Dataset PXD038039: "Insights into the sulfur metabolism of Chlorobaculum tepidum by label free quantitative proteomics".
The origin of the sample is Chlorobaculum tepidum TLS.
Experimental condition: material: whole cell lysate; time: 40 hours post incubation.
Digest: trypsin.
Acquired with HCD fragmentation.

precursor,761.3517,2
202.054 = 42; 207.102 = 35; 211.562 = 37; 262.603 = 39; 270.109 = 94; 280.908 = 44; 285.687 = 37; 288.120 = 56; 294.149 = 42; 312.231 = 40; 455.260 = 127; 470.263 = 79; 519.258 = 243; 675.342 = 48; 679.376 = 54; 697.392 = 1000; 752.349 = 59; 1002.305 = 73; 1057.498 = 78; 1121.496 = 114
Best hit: ASEIGQNM[+15.9949]GVQTDR, probability 90%
Modified residues: oxidation on M8; Calculated mass: 1520.6889 Da; Mass error: -0.0 ppm; Matched intensity: 30%; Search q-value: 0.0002; From protein: NADH:ubiquinone reductase (non-electrogenic) (ndh, Q8KFF8)
Marked peaks: y4 = 519.258, y6 = 675.342, y10 = 1121.496, b3 = 288.120, y10-CH4SO = 1057.498, b3-H2O = 270.109, parent-H2O++ = 752.349